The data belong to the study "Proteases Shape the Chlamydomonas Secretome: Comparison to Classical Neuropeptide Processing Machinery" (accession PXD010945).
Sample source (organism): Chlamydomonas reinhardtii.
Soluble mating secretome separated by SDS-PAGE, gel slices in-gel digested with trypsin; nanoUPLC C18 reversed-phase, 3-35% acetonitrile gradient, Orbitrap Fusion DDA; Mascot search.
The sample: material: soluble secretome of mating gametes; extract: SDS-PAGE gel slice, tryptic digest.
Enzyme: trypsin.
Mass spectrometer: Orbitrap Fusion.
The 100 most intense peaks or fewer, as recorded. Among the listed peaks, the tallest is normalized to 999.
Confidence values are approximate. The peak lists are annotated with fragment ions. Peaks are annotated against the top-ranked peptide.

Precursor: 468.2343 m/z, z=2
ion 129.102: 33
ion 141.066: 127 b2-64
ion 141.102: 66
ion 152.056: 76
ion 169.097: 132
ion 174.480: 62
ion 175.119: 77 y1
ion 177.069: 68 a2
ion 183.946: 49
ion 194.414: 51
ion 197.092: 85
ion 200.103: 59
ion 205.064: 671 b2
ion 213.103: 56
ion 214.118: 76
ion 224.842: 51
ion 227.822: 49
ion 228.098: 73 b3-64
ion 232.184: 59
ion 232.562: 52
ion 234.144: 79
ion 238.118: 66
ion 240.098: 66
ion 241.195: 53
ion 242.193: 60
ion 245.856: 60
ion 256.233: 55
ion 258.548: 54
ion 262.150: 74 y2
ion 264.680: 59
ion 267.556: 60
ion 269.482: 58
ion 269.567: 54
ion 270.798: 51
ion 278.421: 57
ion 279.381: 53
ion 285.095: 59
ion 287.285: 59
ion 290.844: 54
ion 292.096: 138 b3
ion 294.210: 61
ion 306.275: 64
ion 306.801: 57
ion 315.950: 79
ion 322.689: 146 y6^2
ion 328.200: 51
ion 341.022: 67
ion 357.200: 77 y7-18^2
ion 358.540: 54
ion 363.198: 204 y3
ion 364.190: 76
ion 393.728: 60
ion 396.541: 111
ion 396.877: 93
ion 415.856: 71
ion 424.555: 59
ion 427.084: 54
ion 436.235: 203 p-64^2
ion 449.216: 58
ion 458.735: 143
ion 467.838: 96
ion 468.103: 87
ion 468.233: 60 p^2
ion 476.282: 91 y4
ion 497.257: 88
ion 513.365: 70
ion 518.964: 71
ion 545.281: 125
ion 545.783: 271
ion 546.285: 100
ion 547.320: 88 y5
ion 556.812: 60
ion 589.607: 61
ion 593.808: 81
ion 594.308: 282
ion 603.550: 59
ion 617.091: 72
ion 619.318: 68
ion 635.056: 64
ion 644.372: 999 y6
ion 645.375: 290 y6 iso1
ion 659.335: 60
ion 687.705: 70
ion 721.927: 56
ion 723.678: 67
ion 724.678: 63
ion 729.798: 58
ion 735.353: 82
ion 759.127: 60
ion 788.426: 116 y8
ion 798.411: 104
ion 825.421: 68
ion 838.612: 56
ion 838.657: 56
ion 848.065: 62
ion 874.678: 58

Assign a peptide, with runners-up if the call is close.
M[+15.9949]GSPALTSR
Assignment confidence: 99%